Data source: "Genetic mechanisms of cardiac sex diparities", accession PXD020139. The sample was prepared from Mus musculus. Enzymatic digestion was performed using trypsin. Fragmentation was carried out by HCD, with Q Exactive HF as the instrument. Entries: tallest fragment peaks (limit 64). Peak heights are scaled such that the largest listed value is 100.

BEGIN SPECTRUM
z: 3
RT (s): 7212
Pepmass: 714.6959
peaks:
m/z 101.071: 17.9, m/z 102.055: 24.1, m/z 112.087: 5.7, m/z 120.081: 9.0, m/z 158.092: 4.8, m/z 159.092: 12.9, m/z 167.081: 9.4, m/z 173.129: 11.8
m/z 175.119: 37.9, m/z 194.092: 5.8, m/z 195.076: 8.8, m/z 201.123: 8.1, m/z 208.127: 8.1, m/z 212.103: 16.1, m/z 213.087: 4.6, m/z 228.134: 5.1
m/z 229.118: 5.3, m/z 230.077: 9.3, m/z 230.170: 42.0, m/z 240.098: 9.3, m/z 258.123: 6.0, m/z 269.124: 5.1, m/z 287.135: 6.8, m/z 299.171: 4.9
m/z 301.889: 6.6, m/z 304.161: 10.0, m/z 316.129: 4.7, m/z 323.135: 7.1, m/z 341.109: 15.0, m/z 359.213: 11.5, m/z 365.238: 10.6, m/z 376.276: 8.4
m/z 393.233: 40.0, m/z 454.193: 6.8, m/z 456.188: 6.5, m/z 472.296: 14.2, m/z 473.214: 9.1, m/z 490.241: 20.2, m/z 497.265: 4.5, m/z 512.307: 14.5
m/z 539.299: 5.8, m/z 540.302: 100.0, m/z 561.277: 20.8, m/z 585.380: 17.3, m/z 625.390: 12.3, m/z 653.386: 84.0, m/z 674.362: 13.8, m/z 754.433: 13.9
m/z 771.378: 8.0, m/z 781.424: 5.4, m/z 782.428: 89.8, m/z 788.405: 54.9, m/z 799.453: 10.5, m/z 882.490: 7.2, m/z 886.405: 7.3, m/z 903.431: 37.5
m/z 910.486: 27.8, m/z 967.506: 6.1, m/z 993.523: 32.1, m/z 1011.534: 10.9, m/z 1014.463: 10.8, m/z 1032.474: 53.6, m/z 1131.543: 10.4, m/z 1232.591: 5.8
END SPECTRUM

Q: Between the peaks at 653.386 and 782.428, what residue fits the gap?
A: Spacing 129.042 -> glutamate (E), residue mass 129.043.

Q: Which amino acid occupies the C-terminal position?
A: R (arginine).

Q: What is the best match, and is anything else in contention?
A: (tmt)-YFLEQTVEDNLAWER
Assignment confidence: 99%

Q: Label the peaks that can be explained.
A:
- immonium Q, 101.071
- immonium E, 102.055
- immonium R-17, 112.087
- immonium F, 120.081
- y1-17, 158.092
- immonium W, 159.092
- TV-28 internal, 173.129
- y1, 175.119
- TV internal, 201.123
- NL internal, 228.134
- VE internal, 229.118
- DN internal, 230.077
- tag ion, 230.170
- AW internal, 258.123
- y2-17, 287.135
- NLA internal, 299.171
- y2, 304.161
- WE internal, 316.129
- a1, 365.238
- b1, 393.233
- y3-17, 473.214
- y3, 490.241
- a2, 512.307
- b2, 540.302
- y4, 561.277
- a3, 625.390
- b3, 653.386
- y5, 674.362
- a4, 754.433
- y6-17, 771.378
- b4, 782.428
- y6, 788.405
- a5, 882.490
- y7-17, 886.405
- y7, 903.431
- b5, 910.486
- b6-18, 993.523
- b6, 1011.534
- y8-18, 1014.463
- y8, 1032.474
- y9, 1131.543
- y10, 1232.591